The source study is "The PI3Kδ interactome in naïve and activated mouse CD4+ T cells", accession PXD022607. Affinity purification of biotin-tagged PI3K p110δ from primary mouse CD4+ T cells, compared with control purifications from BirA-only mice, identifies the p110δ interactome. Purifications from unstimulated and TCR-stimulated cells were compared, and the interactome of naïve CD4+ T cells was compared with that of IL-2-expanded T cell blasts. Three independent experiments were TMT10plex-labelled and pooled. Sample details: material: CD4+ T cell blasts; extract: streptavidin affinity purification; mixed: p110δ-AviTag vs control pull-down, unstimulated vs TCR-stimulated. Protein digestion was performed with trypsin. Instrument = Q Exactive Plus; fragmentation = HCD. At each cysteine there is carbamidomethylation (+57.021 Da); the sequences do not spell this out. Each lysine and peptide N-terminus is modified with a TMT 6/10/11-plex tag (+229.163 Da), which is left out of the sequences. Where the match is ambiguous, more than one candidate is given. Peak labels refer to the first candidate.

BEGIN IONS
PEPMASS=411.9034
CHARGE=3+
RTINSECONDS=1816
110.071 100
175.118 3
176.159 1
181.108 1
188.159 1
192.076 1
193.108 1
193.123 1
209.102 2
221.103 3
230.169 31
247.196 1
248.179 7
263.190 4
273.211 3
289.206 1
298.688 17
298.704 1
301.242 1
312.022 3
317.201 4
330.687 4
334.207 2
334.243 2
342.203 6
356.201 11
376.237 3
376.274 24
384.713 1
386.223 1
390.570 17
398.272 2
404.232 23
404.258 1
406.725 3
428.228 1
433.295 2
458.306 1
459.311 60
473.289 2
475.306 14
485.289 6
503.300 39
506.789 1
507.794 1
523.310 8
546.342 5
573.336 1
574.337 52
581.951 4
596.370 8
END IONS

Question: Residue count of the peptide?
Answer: Length: 7 residues.

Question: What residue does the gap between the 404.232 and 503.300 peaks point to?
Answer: The interval measures 99.068 and matches valine (V), residue mass 99.068.

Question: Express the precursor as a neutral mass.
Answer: 1232.688 Da, the result of (m/z minus 1.00728) times 3.

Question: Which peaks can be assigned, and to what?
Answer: y(1) +K at 376.274, y(2) +M[Oxidation] at 523.310, y(3)(2+) +H at 330.687, b(1) +S at 317.201, b(2) +S at 404.232, b(3) +V at 503.300, b(4) +A at 574.337, b(5)(2+) +H at 356.201, y(2)-CH4SO at 459.311, y(3)-CH4SO at 596.370, y(3)-CH4SO(2+) at 298.688, b(2)-H2O at 386.223, b(3)-H2O at 485.289, a(1) at 289.206, a(2) at 376.237, a(3) at 475.306, a(4) at 546.342, precursor-CH4SO(3+) at 390.570, int(AH-CO) at 181.108, int(AH) at 209.102, Imm-H at 110.071, tag ion at 230.169

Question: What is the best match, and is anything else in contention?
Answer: SSVAHM[Oxidation]K (99%)

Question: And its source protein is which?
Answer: Pre-mRNA-splicing factor CWC22 homolog (Cwc22, Q8C5N3), residues 3 to 9; it is shared, with other genes numbering 3.

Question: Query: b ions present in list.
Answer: b1, b2, b3, b4 and b5.

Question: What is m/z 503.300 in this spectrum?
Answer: m/z 503.300 is b(3): the first 3 residues (SSV), charge 1+.

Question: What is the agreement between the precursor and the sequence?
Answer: We calculate m/z 411.9057, so the error is -5.6 ppm.